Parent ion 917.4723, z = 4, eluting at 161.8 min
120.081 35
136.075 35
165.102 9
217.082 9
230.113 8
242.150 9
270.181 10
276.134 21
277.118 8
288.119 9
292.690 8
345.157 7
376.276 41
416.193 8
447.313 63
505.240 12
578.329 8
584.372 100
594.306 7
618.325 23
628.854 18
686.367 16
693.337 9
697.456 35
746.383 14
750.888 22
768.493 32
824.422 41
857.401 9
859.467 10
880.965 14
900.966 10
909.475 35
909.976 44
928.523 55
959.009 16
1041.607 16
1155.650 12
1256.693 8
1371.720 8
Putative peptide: FQSAAIGALQEASEAYLVGLFEDTNLC[+57.0215]AIHAK[+229.1629] - near certain, 99%
Precursor error: -0.0 ppm
Intensity explained: 96%
Cleavages seen: 20 of 31
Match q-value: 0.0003
Measured neutral mass: 3665.860 Da
Stretches of unproven order: F1-Q2, S3-A5, G7-A8, Q10-L17
Explained peaks: 120.081 immonium F; 136.075 immonium Y; 217.082 int(SE); 230.113 int(SAA); 242.150 int(LQ); 270.181 int(LVG); 276.134 b2; 277.118 int(FE); 288.119 int(EAS); 292.690 y3++; 345.157 b3-H2O; 376.276 y1; 416.193 b4-H2O; 447.313 y2; 505.240 b5; 578.329 y8++; 584.372 y3; 618.325 b6; 628.854 y9++; 686.367 y10++; 697.456 y4; 746.383 b8; 750.888 y11++; 768.493 y5; 824.422 y12++; 859.467 b9; 880.965 y13++; 900.966 y14-NH3++; 909.475 y14++; 909.976 y14++ isotope; 928.523 y6; 959.009 y15++; 1041.607 y7; 1155.650 y8; 1256.693 y9; 1371.720 y10

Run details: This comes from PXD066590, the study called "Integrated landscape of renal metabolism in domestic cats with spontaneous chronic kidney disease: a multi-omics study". The analysed material came from Felis catus. Sample details: material: kidney medulla. Digestion enzyme: trypsin. For these measurements the instrument was Orbitrap Fusion Lumos.